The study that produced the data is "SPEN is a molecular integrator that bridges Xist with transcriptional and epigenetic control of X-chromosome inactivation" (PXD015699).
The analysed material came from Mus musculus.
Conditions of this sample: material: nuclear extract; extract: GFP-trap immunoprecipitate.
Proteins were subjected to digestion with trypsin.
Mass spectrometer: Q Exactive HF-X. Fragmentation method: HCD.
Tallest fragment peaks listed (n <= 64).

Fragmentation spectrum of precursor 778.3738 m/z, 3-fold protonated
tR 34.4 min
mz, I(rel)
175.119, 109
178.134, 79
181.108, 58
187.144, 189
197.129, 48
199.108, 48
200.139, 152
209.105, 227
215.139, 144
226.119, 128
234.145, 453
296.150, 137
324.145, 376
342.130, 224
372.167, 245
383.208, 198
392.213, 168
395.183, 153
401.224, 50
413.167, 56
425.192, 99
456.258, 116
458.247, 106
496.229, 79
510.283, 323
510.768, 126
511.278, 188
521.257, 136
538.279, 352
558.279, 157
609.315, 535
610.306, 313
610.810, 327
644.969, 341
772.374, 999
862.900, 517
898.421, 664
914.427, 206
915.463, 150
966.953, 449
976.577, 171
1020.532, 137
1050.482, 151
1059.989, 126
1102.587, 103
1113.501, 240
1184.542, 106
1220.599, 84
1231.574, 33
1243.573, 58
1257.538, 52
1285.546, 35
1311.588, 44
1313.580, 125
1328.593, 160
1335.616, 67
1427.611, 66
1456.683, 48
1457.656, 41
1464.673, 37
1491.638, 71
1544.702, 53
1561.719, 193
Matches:
#1 LTWHAYPEDAENKEKESAKS, 99%
Modifications: none; Molecular formula: C102H153N27O36; Error: +1.0 ppm; Backbone bonds with an ion: 13 of 19; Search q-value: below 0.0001; Taxon: Mus musculus; Observed mass: 2332.100 Da
What each peak is: [(234.145, "y_2"), (392.213, "y_4"), (521.257, "y_5"), (1020.532, "y_9"), (510.768, "y_9^2"), (1220.599, "y_11"), (610.810, "y_11^2"), (1464.673, "y_13"), (1561.719, "y_14"), (862.900, "y_15^2"), (898.421, "y_16^2"), (966.953, "y_17^2"), (644.969, "y_17^3"), (1059.989, "y_18^2"), (215.139, "b_2"), (401.224, "b_3"), (538.279, "b_4"), (609.315, "b_5"), (772.374, "b_6"), (1113.501, "b_9"), (1184.542, "b_10"), (1313.580, "b_11"), (1427.611, "b_12"), (1050.482, "b_18^2"), (1544.702, "y_14-NH3"), (197.129, "b_2-H2O"), (383.208, "b_3-H2O"), (296.150, "b_5-H2O^2"), (187.144, "a_2"), (510.283, "a_4"), (181.108, "internal-HA-CO"), (200.139, "internal-AK"), (209.105, "internal-HA"), (324.145, "internal-WH"), (342.130, "internal-PED"), (372.167, "internal-HAY"), (395.183, "internal-WHA"), (413.167, "internal-PEDA"), (425.192, "internal-TWH"), (496.229, "internal-TWHA")]